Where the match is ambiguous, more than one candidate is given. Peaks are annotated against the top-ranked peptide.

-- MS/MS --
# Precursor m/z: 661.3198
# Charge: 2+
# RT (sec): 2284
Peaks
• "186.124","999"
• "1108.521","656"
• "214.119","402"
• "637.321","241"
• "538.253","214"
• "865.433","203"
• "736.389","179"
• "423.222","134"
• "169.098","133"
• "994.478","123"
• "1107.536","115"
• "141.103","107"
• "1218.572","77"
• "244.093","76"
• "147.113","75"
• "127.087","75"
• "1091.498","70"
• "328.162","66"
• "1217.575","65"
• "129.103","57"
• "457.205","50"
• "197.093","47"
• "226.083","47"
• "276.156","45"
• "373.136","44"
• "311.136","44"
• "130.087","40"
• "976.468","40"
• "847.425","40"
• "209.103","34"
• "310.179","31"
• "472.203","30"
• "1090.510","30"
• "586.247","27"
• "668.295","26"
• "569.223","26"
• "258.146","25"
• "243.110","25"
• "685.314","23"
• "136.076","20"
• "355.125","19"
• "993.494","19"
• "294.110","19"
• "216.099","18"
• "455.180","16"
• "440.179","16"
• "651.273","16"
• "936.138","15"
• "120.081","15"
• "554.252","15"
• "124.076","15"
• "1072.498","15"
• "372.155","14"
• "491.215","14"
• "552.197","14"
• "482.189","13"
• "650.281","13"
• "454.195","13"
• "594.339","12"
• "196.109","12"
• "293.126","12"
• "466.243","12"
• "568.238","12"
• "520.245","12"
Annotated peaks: y1 at 147.113, y2 at 276.156, y3 at 423.222, y4 at 538.253, y5 at 637.321, y6 at 736.389, y7 at 865.433, y8 at 994.478, y9 at 1108.521, b2 at 214.119, b3 at 328.162, b4 at 457.205, b5 at 586.247, b6 at 685.314, y1-H2O at 129.103, y1-NH3 at 130.087, y2-H2O at 258.146, y4-H2O at 520.245, y7-H2O at 847.425, y8-H2O at 976.468, y9-H2O at 1090.510, y9-NH3 at 1091.498, b2-H2O at 196.109, b2-NH3 at 197.093, b3-NH3 at 311.136, b4-NH3 at 440.179, b5-H2O at 568.238, b5-NH3 at 569.223, b6-NH3 at 668.295, a2 at 186.124, int. NQ[+0.9840]-CO at 216.099, int. NQ[+0.9840] at 244.093, int. NQ[+0.9840]E-H2O at 355.125, int. NQ[+0.9840]E at 373.136, int. VNQ[+0.9840]E at 472.203, int. VDFE at 491.215, imm. F at 120.081
Suggested sequence: NVNQ[+0.9840]EVVDFEK (very strong)
Modified residues: deamidation on Q4 | Error: +4.0 ppm | Intensity explained: 81% | Bond coverage: 9 of 10 | Protein's organism: Homo sapiens | Residues the ladder does not order: N1-V2

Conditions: The sample was taken from Homo sapiens. The proteins had been digested by trypsin. Fragmentation: HCD.